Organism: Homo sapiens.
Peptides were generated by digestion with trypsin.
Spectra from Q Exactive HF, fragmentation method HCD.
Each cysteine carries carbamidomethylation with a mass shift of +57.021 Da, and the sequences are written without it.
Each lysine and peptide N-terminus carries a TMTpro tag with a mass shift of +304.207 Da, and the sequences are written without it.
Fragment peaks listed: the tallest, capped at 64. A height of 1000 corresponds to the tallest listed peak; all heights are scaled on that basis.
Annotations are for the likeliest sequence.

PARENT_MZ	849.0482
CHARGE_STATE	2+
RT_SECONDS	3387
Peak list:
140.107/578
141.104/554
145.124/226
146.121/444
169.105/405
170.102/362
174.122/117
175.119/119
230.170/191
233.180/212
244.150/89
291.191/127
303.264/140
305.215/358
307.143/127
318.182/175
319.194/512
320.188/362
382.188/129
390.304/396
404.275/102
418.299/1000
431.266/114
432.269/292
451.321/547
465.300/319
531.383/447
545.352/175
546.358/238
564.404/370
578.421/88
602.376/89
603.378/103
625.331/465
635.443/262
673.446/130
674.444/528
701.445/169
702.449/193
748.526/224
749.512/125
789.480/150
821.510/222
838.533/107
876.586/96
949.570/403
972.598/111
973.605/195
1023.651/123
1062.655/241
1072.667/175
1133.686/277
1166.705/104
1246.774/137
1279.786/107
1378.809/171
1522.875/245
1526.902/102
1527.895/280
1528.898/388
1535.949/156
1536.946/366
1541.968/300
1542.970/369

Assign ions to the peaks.
b1 = 418.299 | y1 = 451.321 | b3 = 674.444 | b2 = 531.383 | b5 = 949.570 | a1 = 390.304 | y2 = 564.404 | intact tag = 305.215 | b7 = 1133.686 | y3 = 635.443 | b6 = 1062.655 | y4 = 748.526 | b4 = 821.510 | b8 = 1246.774 | y6 = 1023.651 | y8 = 1279.786 | y7 = 1166.705 | y5 = 876.586

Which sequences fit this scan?
1) LLE[Methyl]FQLALK (90%)

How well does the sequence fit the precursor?
The expected m/z is 849.0465, making the error +2.0 ppm.